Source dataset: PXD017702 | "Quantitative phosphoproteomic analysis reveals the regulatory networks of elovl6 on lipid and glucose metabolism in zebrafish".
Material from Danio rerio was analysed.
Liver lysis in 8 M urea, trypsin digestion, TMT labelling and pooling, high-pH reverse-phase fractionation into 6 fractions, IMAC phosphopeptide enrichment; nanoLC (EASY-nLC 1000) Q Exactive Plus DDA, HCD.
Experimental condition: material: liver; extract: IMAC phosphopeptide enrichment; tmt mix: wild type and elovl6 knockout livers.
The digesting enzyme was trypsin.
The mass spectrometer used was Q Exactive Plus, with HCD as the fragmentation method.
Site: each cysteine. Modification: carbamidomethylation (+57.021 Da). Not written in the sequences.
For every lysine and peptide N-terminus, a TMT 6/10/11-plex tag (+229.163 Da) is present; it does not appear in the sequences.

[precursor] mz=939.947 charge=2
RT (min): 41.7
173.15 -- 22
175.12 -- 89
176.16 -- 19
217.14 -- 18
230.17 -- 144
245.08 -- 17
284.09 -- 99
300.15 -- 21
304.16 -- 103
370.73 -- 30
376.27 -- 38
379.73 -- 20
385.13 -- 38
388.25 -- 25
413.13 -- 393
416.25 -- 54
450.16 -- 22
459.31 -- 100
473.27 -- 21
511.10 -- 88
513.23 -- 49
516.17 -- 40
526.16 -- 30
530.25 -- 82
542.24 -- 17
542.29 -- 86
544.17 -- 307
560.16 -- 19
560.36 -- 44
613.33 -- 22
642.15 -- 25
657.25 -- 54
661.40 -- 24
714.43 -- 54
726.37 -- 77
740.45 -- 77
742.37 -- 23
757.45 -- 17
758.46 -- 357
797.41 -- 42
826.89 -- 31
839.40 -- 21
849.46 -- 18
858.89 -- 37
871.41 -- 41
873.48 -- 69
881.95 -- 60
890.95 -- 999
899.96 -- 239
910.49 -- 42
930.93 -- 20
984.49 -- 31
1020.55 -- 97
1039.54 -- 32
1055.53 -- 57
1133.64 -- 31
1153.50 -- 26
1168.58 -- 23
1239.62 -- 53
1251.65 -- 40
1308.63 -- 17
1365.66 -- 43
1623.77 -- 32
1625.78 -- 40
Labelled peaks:
m/z 175.12: y1+
m/z 230.17: tag ion
m/z 304.16: y2+
m/z 388.25: a1+
m/z 416.25: b1+
m/z 473.27: b2+
m/z 513.23: y4-NH3+
m/z 530.25: y4+
m/z 542.29: b3-H3PO4+
m/z 613.33: b4-H3PO4+
m/z 726.37: y6+
m/z 742.37: b5-H3PO4+
m/z 797.41: y7+
m/z 871.41: b6-H3PO4+
m/z 890.95: p-H3PO4++
m/z 910.49: y8+
m/z 930.93: p-H2O++
m/z 984.49: b7-H3PO4+
m/z 1039.54: y9+
m/z 1055.53: b8-H3PO4+
m/z 1153.50: b8+
m/z 1168.58: y10+
m/z 1239.62: y11+
m/z 1251.65: b10-H3PO4+
m/z 1308.63: y12-H3PO4+
m/z 1365.66: y13-H3PO4+
Candidates:
#1 WGS(+79.97)AEELAPVPEER (0.99)
Chemical formula: C77[13C]4H125N19[15N]O29P; Calculated monoisotopic mass: 1877.8763 Da; Bonds covered: 11 of 13; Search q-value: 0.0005; Observed mass: 1877.879 Da